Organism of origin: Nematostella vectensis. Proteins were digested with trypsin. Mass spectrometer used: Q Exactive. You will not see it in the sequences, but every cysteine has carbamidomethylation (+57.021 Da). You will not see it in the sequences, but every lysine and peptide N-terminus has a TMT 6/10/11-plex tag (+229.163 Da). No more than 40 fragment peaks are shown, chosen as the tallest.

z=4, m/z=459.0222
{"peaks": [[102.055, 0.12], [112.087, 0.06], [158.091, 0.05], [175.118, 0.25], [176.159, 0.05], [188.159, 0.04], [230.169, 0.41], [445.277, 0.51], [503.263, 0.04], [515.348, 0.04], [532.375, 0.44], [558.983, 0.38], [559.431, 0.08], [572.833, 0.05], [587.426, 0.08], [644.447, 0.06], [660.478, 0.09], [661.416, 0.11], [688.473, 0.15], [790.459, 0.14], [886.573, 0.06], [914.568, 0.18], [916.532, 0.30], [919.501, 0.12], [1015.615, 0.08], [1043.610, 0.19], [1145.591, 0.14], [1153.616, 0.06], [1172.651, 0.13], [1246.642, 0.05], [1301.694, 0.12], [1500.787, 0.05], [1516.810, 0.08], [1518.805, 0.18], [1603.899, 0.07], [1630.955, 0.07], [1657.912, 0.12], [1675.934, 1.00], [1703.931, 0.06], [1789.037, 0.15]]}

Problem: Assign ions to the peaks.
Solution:
y1 +R 175.12
y2 +K 532.38
y3 +E 661.42
y4 +E 790.46
y5 +E 919.50
y7 +PE 1145.59
y8 +T 1246.64
b1 +K 587.43
b2 +T 688.47
b4 +PE 914.57
b5 +E 1043.61
b6 +E 1172.65
b7 +E 1301.69
y1-NH3 158.09
y2-NH3 515.35
a1 559.43
a2 660.48
a4 886.57
a5 1015.62
immonium E 102.06
immonium R-NH3 112.09
whole tag 230.17

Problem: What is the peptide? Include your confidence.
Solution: KTPEEEEKR
Confidence: 99%

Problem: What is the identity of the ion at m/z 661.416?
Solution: m/z 661.416 is y3: the last 3 residues (EKR), charge 1+.

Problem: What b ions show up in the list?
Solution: b1, b2, b4, b5, b6 and b7.

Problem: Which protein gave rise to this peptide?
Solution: Formimidoyltransferase-cyclodeaminase (NEMVEDRAFT_v1g162049, A7RRV9), residues 459 to 467.

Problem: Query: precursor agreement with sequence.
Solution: The calculated m/z comes out at 459.0226, for an error of -0.8 ppm.